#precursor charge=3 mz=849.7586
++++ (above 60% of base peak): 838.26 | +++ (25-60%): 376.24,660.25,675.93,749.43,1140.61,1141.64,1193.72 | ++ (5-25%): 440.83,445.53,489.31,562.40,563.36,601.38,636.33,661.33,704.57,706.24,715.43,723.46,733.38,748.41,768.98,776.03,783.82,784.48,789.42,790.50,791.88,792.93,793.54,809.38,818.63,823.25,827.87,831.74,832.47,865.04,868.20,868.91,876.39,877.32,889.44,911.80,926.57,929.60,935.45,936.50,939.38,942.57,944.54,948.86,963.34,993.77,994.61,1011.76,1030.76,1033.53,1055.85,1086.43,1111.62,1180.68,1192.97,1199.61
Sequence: (+229.16)-FFSWTLEPIFSSSEPTSEAR [strong]
Mods: a TMT 6/10/11-plex tag on the N-terminus
Molecular formula: C115[13C]4H172N25[15N]O36
Calculated mass: 2546.2532 Da
Mass error: +0.3 ppm
Share of listed intensity explained: 34%
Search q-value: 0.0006
Protein match: Ubiquitin-associated domain-containing protein 2 (UBAC2, Q8NBM4)
Location: 213-232
Order not fixed by the main ion series: F1-L6, P8-I9, T16-R20
Explained peaks:
m/z 563.36: y5
m/z 660.25: y6
m/z 661.33: y6 iso1
m/z 675.93: b9^2
m/z 704.57: y13^2
m/z 749.43: b10^2
m/z 768.98: y14^2
m/z 789.42: y7
m/z 790.50: y7 iso1
m/z 792.93: b11^2
m/z 876.39: y8
m/z 877.32: y8 iso1
m/z 935.45: b14-H2O^2
m/z 944.54: b14^2
m/z 963.34: y9
m/z 1140.61: b7
m/z 1141.64: b7 iso1

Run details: Taxonomy: Homo sapiens. The study used BioID2 proximity labeling in intact cells to find proteins that selectively interact with the GTP-bound (active) form of Gαi1. Biotinylated proteins from cells expressing BioID2-tagged Gαi1 constructs, including a constitutively active mutant, were compared by TMT 10-plex quantitative proteomics. All conditions are multiplexed in one pooled, fractionated sample. Digest: trypsin. Mass spectrometer: Orbitrap Fusion. Fragmentation method: CID. Fragment masses are of low resolution, good to about 0.5 m/z.